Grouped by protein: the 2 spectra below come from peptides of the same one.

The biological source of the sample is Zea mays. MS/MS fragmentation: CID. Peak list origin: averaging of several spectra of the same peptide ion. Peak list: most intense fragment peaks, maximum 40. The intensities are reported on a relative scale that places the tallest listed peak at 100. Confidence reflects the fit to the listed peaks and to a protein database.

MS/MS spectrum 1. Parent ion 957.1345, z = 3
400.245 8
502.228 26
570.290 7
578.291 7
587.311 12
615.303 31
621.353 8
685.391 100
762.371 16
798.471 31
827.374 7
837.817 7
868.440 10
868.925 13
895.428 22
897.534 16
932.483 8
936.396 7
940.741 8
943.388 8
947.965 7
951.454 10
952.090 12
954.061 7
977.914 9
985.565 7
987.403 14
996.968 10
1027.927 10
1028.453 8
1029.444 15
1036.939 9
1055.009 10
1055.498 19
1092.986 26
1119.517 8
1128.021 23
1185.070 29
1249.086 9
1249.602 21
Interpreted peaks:
685.391	y7
798.471	y8
897.534	y9
621.353	y12++
868.440	y16++
932.483	y17++
996.968	y18++
1128.021	y20++
1249.086	y22++
502.228	b4
615.303	b5
762.371	b6
943.388	b15++
1092.986	b18++
1119.517	y20-NH3++
977.914	b16-H2O++
1027.927	b17-NH3++
587.311	a5
951.454	precursor-NH3+++
1249.602	y22++ 13C
Rank 1: VSWELFDEQSDEYKESVLPAAVTAR
How sure: 99%

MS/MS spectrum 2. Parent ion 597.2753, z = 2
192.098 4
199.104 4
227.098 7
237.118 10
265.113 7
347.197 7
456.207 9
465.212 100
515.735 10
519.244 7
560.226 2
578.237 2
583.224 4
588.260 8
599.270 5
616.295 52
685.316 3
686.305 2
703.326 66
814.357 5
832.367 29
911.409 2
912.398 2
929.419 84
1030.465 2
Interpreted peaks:
347.197	y3
519.244	y5
616.295	y6
703.326	y7
832.367	y8
929.419	y9
465.212	y9++
1030.465	y10
515.735	y10++
265.113	b2
578.237	b5
599.270	y6-NH3
685.316	y7-H2O
686.305	y7-NH3
814.357	y8-H2O
911.409	y9-H2O
912.398	y9-NH3
456.207	y9-H2O++
560.226	b5-H2O
237.118	a2
588.260	precursor-H2O++
199.104	int TP
227.098	int PE
583.224	int PESPGD
Rank 1: YTPESPGDATR
How sure: 99%

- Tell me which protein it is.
  Transketolase, chloroplastic (Q7SIC9).

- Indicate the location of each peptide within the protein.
  YTPESPGDATR (359-369), VSWELFDEQSDEYKESVLPAAVTAR (597-621).

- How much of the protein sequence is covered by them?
  The peptides cover 36 of the 675 residues, i.e. 5%.